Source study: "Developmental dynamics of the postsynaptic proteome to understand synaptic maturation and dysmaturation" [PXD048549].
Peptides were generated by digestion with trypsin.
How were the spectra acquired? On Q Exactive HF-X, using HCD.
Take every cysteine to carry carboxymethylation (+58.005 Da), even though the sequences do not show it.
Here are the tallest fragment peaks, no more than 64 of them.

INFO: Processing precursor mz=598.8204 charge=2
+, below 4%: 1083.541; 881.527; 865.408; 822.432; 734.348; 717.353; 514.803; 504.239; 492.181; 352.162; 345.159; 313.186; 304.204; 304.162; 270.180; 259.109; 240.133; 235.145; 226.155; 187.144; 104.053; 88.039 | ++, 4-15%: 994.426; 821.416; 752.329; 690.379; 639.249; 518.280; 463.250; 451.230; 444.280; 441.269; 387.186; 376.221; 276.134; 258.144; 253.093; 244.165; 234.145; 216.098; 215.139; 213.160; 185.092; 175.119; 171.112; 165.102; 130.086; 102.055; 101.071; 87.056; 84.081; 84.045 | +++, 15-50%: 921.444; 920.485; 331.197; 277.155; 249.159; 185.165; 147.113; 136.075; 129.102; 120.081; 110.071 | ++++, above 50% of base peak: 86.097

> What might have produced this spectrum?
  IYVMNISTQK	99%

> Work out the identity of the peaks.
84.05 (imm(Q-17)), 84.08 (imm(K-17)), 86.10 (imm(L/I)), 87.06 (imm(N)), 101.07 (imm(Q)), 104.05 (imm(M)), 129.10 (y1-18), 130.09 (y1-17), 136.08 (imm(Y)), 147.11 (y1), 249.16 (a2), 258.14 (y2-17), 277.16 (b2), 345.16 (internal VMN), 376.22 (b3), 463.25 (y4), 690.38 (y6), 717.35 (b6-17), 821.42 (b7), 920.49 (y8), 1083.54 (y9)

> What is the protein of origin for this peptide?
Protein piccolo (PCLO, F7GR19, Callithrix jacchus), residues 5084 to 5093.

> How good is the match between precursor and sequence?
Theoretical m/z = 598.8208, thus error = -0.7 ppm.

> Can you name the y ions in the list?
y1, y4, y6, y8 and y9.

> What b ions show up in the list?
b2, b3 and b7.